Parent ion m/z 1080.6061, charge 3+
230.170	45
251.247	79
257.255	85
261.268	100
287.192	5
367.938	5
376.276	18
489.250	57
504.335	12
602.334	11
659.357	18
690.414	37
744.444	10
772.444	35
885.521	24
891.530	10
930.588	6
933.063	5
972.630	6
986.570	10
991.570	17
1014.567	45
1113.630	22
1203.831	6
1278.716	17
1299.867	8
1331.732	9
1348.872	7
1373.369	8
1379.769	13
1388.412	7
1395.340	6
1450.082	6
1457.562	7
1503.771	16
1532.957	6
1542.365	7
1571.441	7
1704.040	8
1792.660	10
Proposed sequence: (+229.16)-GSDIGILEVFAGDK(+229.16)TSSLTSIWQK(+229.16) (confidence 0.99)
PTMs: a TMT 6/10/11-plex tag on the N-terminus, a TMT 6/10/11-plex tag on K14 and a TMT 6/10/11-plex tag on K24
Theoretical neutral mass: 3238.8058 Da
Species: Mytilus galloprovincialis
Observed mass: 3238.796 Da
Stretches of unproven order: S2-D3, F10-A11, G12-D13, S16-L18, T19-I21
Peak annotations:
489.250  b3
230.170  cleaved tag
1014.567  b8
690.414  y3
772.444  b6
885.521  b7
1113.630  b9
659.357  b5
376.276  y1
991.570  y6
1278.716  y9
1503.771  b13
1379.769  y10
504.335  y2
602.334  b4
744.444  a6
986.570  a8
1331.732  b11
287.192  b1

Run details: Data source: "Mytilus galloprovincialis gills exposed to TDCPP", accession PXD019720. Organism of origin: Mytilus galloprovincialis. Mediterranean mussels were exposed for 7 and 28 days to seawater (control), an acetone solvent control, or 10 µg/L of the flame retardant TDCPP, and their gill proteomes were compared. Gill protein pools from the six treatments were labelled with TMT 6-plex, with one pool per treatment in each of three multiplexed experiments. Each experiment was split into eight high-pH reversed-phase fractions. Sample details: run type: fraction series; material: gills; mixed conditions: control, solvent control (acetone) and TDCPP 10 µg/L at 7 and 28 days; extract: high pH reversed-phase peptide fraction; fraction: fraction 7. Protease: trypsin. The mass spectrometer was LTQ Orbitrap Elite.